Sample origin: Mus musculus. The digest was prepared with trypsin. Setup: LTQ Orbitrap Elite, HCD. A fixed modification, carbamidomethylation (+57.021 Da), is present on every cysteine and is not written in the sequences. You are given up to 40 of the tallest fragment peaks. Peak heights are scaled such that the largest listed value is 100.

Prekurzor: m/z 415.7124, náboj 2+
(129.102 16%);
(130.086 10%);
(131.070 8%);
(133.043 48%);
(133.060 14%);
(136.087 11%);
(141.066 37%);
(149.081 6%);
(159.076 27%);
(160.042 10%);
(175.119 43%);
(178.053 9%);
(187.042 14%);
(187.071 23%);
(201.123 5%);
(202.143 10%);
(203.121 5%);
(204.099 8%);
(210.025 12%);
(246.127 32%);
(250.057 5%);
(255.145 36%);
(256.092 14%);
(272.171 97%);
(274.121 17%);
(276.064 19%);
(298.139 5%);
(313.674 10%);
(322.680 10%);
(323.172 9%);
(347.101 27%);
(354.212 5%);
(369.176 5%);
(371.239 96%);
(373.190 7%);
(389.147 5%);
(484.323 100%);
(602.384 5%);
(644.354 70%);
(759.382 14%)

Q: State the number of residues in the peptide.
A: 7 amino acid residues.

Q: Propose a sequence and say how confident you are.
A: ADCLVPR
Certainty: 0.99

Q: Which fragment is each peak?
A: 175.119 y1; 272.171 y2; 371.239 y3; 484.323 y4; 644.354 y5; 322.680 y5^2; 759.382 y6; 187.071 b2; 347.101 b3; 255.145 y2-17; 354.212 y3-17; 159.076 a2; 246.127 int(CL-28); 274.121 int(CL); 276.064 int(DC); 373.190 int(CLV); 389.147 int(DCL); 133.043 immonium C(cam)

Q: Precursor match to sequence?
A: m/z (calc) = 415.7131; error = -1.7 ppm.

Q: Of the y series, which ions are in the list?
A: y1, y2, y3, y4, y5 and y6.

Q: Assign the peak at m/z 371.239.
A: Ion: y3. m/z: 371.239. Corresponds to the last 3 residues (VPR), charge 1+.

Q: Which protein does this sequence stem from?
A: Inositol 1,4,5-trisphosphate-gated calcium channel ITPR2 (Itpr2, Q9Z329), residues 377 to 383.